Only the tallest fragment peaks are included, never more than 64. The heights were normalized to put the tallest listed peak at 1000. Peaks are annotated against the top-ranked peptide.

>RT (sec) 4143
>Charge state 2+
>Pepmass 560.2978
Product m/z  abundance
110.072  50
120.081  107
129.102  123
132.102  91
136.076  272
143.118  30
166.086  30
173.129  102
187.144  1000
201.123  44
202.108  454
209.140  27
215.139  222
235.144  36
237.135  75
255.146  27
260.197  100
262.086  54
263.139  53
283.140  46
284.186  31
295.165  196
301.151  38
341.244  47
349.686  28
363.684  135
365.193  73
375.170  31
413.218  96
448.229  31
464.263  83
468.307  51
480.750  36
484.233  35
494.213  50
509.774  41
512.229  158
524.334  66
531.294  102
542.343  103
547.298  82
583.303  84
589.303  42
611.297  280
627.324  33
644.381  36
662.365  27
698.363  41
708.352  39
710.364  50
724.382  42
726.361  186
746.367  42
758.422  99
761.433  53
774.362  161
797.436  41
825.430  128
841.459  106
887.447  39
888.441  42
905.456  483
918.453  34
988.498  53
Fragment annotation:
132.102: y1 +I
295.165: y2 +Y
531.294: y4 +HV
644.381: y5 +L
758.422: y6 +N
905.456: y7 +M[+15.9949]
509.774: y8^2 +L
215.139: b2 +TL
589.303: b5 +M[+15.9949]NL
726.361: b6 +H
363.684: b6^2
825.430: b7 +V
413.218: b7^2
988.498: b8 +Y
841.459: y7-64
662.365: b6-64
708.352: b6-18
761.433: b7-64
187.144: a2
698.363: a6
797.436: a7
209.140: int HV-28
235.144: int VY-28
237.135: int HV
262.086: int M[+15.9949]N
263.139: int VY
365.193: int NLH
375.170: int LM[+15.9949]N
464.263: int NLHV
512.229: int M[+15.9949]NLH
110.072: imm. H
136.076: imm. Y
Plausible peptides:
#1 TLM[+15.9949]NLHVYI (near certain)
Modifications: oxidation on M3
Monoisotopic mass: 1118.5794 Da
Matched intensity: 63%
Cleavages seen: 8 of 8
Protein: Putative lipid scramblase CLPTM1 (CLPTM1, O96005)
Protein positions: 101-109
Measured neutral mass: 1118.581 Da
Order not shown by the fragments: none

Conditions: The origin of the sample is Homo sapiens. Recorded for this sample: extract: HLA-I bound peptides (immunoprecipitation). The workflow contained no protease digestion step. Fragmentation by HCD; spectra measured on Orbitrap Fusion Lumos.